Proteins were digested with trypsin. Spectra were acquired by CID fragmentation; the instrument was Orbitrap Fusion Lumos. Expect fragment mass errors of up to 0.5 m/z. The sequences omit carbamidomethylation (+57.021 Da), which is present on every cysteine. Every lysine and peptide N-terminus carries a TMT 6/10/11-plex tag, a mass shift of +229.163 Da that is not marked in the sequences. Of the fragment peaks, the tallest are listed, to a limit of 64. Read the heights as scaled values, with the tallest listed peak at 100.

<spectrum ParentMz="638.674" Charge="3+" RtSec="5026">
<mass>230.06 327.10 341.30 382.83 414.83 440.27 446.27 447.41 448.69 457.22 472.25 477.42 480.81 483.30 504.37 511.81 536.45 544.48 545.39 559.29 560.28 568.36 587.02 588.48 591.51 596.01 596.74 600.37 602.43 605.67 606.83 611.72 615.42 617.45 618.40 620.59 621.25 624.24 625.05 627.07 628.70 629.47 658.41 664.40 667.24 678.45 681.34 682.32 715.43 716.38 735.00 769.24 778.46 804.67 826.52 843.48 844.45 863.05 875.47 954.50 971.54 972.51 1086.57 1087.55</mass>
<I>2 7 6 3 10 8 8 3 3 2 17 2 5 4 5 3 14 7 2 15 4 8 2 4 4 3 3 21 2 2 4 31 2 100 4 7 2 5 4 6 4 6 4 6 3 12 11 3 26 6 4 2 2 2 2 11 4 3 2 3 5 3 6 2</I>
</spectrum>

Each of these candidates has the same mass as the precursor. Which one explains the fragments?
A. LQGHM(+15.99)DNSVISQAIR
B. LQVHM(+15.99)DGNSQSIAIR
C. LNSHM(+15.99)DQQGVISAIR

LNSHM(+15.99)DQQGVISAIR (C).

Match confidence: near certain
Peak assignments: b5(2+) (414.83), b2-NH3 (440.27), y4 (446.27), y4 M+1 (447.41), b2 (457.22), b6(2+) (472.25), b7(2+) (536.45), y5 (559.29), y5 M+1 (560.28), b8(2+) (600.37), y11(2+) (617.45), y6 (658.41), b10(2+) (678.45), b4 (681.34), b4 M+1 (682.32), y7 (715.43), y7 M+1 (716.38), b11(2+) (735.00), y8 (843.48), y8 M+1 (844.45), y9 (971.54), y9 M+1 (972.51), y10 (1086.57), y10 M+1 (1087.55)